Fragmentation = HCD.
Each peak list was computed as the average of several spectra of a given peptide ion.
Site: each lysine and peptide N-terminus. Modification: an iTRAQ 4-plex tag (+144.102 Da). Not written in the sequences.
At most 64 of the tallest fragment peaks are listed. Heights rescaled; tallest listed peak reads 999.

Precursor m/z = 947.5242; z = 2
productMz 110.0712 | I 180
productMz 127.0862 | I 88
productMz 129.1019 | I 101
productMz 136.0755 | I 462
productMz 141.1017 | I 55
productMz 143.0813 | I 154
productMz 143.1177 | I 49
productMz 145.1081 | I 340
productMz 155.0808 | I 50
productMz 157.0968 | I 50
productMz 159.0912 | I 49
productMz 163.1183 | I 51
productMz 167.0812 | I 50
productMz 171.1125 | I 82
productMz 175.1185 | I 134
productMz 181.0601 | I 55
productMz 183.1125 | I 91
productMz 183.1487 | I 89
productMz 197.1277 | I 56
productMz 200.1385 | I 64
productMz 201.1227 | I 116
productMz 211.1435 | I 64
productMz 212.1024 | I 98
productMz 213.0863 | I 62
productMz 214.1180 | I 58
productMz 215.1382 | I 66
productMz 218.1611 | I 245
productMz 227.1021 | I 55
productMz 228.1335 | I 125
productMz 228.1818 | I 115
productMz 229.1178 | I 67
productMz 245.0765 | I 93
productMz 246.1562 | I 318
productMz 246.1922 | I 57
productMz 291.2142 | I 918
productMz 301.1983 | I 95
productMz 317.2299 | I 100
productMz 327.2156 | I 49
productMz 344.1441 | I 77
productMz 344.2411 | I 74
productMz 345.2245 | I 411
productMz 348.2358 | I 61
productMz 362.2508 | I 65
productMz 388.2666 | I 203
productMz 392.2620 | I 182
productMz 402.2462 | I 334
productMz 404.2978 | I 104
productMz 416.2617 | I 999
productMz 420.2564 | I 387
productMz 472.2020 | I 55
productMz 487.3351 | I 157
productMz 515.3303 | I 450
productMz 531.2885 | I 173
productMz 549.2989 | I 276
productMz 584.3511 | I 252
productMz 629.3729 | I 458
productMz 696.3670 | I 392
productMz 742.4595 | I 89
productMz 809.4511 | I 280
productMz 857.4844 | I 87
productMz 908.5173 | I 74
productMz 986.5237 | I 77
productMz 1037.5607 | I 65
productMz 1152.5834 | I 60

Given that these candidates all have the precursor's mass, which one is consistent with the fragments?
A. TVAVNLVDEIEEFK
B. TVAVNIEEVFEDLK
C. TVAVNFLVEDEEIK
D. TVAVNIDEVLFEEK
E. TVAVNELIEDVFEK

D - TVAVNIDEVLFEEK. Looking at matched b and y ions, we get 10 for A, 9 for B, 7 for C, 16 for D and 7 for E.

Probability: 0.99
Peak labels:
416.2617,b3
291.2142,y1
629.3729,b5
515.3303,b4
345.2245,b2
696.3670,y4
420.2564,y2
145.1081,intact tag
402.2462,y2-H2O
246.1562,b1
809.4511,y5
549.2989,y3
218.1611,a1
388.2666,a3
531.2885,y3-H2O
487.3351,a4
228.1335,internal NI
201.1227,internal ID-CO
317.2299,a2
245.0765,internal DE
742.4595,b6
857.4844,b7
171.1125,internal VA
344.1441,internal DEV
986.5237,b8
908.5173,y6
229.1178,internal ID
1037.5607,y7
200.1385,internal NI-CO
1152.5834,y8
214.1180,internal VN
472.2020,internal NIDE
327.2156,b2-H2O
143.1177,internal VA-CO